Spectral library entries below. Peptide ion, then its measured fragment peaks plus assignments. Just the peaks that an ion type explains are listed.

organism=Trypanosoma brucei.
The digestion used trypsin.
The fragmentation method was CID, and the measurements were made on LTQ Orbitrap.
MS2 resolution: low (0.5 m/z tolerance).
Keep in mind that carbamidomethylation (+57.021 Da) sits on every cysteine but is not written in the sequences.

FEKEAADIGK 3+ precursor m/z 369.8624
120.1; 24% F immonium | 129.1; 15% y1-18 | 204.1; 27% y2 | 216.7; 14% y4^2 | 249.1; 25% a2 | 252.3; 12% y5^2 | 277.1; 40% b2 | 303.2; 20% b5^2 | 317.2; 84% y3 | 338.7; 56% b6^2 |
387.2; 14% b3-18 or b7-18^2 | 396.3; 36% b7^2 | 416.3; 87% y8^2 | 432.2; 100% y4 | 433.3; 19% y4+i | 481.0; 59% y9^2 | 503.4; 27% y5 | 504.5; 10% y5+i | 534.2; 10% b4 | 605.4; 19% b5 |
676.3; 12% b6 | 791.4; 20% b7
Conf.: 99%